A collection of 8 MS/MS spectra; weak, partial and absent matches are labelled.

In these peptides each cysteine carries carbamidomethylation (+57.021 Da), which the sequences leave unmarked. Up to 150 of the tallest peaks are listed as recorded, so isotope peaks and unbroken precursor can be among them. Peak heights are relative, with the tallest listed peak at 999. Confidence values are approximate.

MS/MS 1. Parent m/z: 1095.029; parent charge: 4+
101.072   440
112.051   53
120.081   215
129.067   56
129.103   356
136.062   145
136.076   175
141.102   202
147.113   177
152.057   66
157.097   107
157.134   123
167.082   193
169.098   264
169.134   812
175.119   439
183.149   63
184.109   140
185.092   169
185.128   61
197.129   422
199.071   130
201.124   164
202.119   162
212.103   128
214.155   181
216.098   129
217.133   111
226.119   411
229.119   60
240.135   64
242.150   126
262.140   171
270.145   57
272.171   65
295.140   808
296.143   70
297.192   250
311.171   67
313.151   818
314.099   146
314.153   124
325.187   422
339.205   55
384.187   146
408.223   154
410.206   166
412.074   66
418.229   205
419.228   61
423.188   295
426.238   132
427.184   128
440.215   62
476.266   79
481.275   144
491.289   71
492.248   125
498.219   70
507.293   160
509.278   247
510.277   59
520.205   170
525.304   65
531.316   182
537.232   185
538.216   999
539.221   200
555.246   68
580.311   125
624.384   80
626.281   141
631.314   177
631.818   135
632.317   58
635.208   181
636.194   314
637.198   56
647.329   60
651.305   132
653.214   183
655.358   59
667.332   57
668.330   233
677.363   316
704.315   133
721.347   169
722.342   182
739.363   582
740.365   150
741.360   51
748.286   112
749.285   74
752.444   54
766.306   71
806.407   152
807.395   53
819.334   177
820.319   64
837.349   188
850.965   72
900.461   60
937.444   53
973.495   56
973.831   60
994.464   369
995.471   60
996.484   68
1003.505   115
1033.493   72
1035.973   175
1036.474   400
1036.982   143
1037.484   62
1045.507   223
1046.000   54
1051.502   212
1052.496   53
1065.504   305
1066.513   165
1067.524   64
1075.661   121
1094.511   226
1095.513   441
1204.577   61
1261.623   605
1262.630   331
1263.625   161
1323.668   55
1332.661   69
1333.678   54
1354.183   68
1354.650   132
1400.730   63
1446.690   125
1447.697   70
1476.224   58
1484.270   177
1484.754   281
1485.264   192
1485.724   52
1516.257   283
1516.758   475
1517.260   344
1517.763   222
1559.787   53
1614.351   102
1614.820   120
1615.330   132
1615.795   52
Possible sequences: unidentified

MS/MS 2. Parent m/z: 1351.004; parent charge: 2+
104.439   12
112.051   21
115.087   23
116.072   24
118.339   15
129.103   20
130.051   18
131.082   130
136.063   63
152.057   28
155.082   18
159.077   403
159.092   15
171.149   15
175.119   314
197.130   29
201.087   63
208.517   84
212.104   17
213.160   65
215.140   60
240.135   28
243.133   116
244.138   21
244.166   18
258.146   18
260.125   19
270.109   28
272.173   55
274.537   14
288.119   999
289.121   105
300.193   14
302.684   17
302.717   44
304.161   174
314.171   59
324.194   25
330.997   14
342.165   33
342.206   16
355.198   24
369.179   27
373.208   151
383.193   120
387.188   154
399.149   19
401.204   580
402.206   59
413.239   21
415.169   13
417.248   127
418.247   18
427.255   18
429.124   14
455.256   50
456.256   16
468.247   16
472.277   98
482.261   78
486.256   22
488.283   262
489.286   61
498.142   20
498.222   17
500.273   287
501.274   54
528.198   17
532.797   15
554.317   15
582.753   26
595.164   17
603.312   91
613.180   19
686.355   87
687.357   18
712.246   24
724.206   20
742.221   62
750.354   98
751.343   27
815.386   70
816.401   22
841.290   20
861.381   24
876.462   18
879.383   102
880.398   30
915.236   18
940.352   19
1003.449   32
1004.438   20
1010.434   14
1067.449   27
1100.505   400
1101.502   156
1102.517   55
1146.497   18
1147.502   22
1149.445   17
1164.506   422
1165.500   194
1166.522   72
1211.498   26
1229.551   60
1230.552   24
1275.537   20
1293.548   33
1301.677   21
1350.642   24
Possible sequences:
1) SAEIVVDS[Phospho]DES[Phospho]DEPGMEM[Oxidation]DALER with an M+1 precursor	0.99
Modified residues: phosphorylation on S8, phosphorylation on S11 and oxidation on M18
Interpreted peaks:
m/z 131.082: a2
m/z 155.082: PG internal
m/z 159.077: b2
m/z 175.119: y1
m/z 201.087: AE internal
m/z 213.160: IV internal
m/z 215.140: EI-CO internal
m/z 243.133: EI internal
m/z 244.138: EI internal M+1
m/z 260.125: a3
m/z 270.109: b3-H2O
m/z 288.119: b3
m/z 289.121: b3 M+1
m/z 304.161: y2
m/z 314.171: AEI internal
m/z 324.194: EIV-H2O internal
m/z 342.206: EIV internal
m/z 373.208: a4
m/z 383.193: b4-H2O
m/z 399.149: DEPG internal
m/z 401.204: b4
m/z 402.206: b4 M+1
m/z 413.239: AEIV internal
m/z 415.169: EPGM internal
m/z 417.248: y3
m/z 418.247: y3 M+1
m/z 427.255: IVVD internal
m/z 472.277: a5
m/z 482.261: b5-H2O
m/z 488.283: y4
m/z 489.286: y4 M+1
m/z 500.273: b5
m/z 501.274: b5 M+1
m/z 603.312: y5
m/z 686.355: y6-CH4SO
m/z 687.357: y6-CH4SO M+1
m/z 750.354: y6
m/z 815.386: y7-CH4SO
m/z 816.401: y7-CH4SO M+1
m/z 861.381: y7-H2O
m/z 879.383: y7
m/z 880.398: y7 M+1
m/z 1003.449: y9-CH4SO
m/z 1004.438: y9-CH4SO M+1
m/z 1010.434: y8
m/z 1067.449: y9
m/z 1100.505: y10-CH4SO
m/z 1101.502: y10-CH4SO M+1
m/z 1102.517: y10-CH4SO M+2
m/z 1146.497: y10-H2O
m/z 1147.502: y10-H2O M+1
m/z 1164.506: y10
m/z 1165.500: y10 M+1
m/z 1166.522: y10 M+2
m/z 1229.551: y11-CH4SO
m/z 1230.552: y11-CH4SO M+1
m/z 1275.537: y11-H2O
m/z 1293.548: y11

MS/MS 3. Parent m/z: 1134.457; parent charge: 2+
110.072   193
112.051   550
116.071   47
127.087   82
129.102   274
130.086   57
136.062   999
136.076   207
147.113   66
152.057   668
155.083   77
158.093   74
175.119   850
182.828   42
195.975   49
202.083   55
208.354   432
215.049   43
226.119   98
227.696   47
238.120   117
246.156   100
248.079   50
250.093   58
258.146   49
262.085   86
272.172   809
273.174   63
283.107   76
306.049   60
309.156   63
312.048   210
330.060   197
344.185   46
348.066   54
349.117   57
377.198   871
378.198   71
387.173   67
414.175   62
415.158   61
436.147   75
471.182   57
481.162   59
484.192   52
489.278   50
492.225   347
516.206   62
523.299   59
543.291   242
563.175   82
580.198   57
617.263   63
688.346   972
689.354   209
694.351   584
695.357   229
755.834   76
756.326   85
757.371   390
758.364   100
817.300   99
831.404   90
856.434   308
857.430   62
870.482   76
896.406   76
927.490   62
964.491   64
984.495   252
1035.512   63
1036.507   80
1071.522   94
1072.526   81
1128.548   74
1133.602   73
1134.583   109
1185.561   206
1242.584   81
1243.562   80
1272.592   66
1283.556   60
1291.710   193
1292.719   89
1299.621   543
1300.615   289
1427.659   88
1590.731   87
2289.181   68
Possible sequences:
1) GSSSNM[Oxidation]YQGGGGSGAVS[Phospho]PVDMAR	0.99
Modified residues: oxidation on M6 and phosphorylation on S17
Interpreted peaks:
m/z 136.076: Imm-Y
m/z 158.093: y1-NH3
m/z 175.119: y1
m/z 202.083: SN internal
m/z 246.156: y2
m/z 262.085: NM[Oxidation] internal
m/z 349.117: SNM[Oxidation] internal
m/z 377.198: y3
m/z 378.198: y3 M+1
m/z 415.158: b5-H2O
m/z 436.147: SSNM[Oxidation] internal
m/z 492.225: y4
m/z 516.206: b6-CH4SO
m/z 563.175: b6-NH3
m/z 688.346: y6
m/z 689.354: y6 M+1
m/z 757.371: y7-H3PO4
m/z 758.364: y7-H3PO4 M+1
m/z 856.434: y8-H3PO4
m/z 857.430: y8-H3PO4 M+1
m/z 984.495: y10-H3PO4
m/z 1071.522: y11-H3PO4
m/z 1072.526: y11-H3PO4 M+1
m/z 1128.548: y12-H3PO4
m/z 1185.561: y13-H3PO4
m/z 1242.584: y14-H3PO4
m/z 1283.556: y13
m/z 1299.621: y15-H3PO4
m/z 1300.615: y15-H3PO4 M+1
m/z 1590.731: y17-H3PO4

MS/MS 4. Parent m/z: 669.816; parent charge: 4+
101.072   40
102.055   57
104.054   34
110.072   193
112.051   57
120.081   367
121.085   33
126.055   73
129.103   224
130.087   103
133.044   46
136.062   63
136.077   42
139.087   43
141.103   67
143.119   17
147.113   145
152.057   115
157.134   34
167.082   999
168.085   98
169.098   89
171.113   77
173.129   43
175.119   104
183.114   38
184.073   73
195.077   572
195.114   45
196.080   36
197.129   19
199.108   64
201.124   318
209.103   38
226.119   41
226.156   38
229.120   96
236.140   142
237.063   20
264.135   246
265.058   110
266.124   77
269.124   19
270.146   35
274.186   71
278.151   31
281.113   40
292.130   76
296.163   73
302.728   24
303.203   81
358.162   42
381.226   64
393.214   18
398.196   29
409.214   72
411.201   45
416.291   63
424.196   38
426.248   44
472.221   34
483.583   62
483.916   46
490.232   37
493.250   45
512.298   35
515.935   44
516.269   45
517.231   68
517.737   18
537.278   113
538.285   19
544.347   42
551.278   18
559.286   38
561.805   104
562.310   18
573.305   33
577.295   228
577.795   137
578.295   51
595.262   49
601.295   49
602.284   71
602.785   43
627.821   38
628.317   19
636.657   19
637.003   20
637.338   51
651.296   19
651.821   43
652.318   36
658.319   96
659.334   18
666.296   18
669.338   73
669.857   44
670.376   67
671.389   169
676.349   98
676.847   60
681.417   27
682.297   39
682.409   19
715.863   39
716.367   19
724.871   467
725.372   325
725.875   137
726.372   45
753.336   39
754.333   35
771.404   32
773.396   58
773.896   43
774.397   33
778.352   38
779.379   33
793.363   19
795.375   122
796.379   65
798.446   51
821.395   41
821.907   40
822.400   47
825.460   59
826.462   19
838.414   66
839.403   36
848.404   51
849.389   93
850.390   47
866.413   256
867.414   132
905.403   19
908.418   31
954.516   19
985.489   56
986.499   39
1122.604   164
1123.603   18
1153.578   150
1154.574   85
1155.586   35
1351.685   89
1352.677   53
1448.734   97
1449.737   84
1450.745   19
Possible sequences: none found

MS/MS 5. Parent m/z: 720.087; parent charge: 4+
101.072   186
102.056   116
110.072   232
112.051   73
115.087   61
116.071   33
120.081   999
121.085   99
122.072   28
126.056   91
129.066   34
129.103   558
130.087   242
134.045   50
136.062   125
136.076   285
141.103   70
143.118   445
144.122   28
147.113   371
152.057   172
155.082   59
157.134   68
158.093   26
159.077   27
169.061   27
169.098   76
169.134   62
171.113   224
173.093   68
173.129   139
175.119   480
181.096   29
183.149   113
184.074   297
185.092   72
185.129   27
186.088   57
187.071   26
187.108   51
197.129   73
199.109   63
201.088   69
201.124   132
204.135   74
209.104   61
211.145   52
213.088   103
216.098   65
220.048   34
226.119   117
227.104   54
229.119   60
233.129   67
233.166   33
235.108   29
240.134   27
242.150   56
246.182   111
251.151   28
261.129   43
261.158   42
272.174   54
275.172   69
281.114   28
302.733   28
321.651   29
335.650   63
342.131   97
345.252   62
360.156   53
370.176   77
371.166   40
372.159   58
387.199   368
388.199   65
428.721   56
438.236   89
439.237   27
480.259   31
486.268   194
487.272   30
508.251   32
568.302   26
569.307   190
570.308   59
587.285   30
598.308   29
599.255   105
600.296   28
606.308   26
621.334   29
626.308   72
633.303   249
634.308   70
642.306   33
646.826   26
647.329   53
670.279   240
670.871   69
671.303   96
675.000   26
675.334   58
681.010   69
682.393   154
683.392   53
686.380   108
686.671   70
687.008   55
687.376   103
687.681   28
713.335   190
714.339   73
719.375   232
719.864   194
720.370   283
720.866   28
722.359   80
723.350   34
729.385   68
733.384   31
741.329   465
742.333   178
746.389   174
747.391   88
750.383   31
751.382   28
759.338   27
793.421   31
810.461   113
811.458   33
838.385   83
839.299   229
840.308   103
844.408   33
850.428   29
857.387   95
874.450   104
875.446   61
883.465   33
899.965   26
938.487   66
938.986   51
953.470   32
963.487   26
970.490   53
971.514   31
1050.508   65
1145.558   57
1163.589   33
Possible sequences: unknown

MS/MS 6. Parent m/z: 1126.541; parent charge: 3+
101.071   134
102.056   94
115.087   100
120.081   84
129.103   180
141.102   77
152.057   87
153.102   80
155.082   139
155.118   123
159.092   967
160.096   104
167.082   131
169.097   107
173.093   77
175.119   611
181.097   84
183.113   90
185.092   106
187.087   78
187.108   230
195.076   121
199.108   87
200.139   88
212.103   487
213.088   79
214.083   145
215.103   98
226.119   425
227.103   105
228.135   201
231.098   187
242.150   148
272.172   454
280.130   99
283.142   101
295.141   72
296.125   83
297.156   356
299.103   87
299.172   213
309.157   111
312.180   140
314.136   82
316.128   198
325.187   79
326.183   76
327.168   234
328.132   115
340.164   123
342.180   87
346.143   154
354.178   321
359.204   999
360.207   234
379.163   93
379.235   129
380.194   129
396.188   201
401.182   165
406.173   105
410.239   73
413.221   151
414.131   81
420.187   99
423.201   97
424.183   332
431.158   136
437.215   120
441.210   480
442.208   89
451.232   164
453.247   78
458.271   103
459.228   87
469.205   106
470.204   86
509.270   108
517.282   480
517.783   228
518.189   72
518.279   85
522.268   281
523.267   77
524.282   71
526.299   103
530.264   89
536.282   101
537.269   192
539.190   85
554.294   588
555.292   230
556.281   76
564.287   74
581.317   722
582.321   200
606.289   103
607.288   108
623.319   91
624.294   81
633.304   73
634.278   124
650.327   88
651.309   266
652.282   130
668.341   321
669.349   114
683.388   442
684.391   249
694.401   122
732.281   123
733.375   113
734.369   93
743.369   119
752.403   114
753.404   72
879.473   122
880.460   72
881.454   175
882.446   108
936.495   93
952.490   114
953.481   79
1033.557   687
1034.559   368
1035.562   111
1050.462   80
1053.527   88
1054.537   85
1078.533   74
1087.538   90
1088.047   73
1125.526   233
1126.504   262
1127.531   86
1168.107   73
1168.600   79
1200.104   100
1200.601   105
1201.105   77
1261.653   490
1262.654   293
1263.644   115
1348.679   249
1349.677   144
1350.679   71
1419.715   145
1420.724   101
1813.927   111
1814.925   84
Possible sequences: not identified

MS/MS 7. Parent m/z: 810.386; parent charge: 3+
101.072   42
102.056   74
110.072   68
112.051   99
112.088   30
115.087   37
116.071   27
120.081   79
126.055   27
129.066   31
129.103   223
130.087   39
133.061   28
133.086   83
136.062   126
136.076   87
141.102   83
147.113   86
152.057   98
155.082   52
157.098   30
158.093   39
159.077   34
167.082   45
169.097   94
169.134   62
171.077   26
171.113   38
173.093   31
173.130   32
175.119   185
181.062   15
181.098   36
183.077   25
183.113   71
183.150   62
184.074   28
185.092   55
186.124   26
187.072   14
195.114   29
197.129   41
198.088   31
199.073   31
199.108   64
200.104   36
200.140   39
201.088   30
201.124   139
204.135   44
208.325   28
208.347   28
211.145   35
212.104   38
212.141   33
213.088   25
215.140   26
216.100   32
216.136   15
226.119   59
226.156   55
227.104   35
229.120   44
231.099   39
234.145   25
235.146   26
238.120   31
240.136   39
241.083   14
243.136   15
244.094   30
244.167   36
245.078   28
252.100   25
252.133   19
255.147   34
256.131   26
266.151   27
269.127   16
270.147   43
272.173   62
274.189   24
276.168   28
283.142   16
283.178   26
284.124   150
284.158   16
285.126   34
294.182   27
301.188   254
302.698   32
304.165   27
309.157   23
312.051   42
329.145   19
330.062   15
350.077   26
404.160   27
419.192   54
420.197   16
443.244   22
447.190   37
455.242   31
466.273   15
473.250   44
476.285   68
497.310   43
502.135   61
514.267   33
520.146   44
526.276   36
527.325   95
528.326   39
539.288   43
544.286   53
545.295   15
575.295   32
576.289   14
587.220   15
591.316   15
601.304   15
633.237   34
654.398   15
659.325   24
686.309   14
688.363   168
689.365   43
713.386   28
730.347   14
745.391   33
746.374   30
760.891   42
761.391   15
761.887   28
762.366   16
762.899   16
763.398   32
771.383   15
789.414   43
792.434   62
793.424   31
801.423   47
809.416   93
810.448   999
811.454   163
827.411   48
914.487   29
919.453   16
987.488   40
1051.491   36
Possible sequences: unassigned

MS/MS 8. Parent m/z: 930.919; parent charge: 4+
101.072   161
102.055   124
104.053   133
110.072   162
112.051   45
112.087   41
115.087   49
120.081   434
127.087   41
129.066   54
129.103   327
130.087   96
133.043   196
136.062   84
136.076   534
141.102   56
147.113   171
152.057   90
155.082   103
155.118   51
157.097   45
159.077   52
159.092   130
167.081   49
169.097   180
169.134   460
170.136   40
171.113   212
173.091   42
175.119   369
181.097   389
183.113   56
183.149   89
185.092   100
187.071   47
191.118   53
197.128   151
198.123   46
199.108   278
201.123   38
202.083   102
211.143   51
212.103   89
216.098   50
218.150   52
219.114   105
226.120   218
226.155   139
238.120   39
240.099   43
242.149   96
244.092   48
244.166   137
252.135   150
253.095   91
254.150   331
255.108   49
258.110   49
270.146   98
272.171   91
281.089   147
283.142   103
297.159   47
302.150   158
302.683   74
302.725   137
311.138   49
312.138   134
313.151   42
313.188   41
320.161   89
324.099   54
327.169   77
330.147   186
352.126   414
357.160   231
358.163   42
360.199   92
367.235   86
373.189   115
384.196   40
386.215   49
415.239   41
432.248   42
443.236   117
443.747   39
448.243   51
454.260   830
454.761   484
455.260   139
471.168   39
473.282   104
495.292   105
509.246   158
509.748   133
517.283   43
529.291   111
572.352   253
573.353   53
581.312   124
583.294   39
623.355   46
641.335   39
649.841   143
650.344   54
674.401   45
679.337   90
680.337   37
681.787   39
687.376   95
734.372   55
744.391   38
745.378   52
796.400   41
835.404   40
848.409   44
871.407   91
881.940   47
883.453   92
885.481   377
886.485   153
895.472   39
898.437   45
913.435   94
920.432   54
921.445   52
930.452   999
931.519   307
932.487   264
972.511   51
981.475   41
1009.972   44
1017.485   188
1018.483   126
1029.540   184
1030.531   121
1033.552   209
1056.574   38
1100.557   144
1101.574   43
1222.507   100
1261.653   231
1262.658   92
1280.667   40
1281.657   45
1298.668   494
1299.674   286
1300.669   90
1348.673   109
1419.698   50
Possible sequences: no confident match

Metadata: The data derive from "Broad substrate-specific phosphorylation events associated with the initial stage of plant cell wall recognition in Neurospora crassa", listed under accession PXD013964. Sample species: Neurospora crassa. The data come from Q Exactive.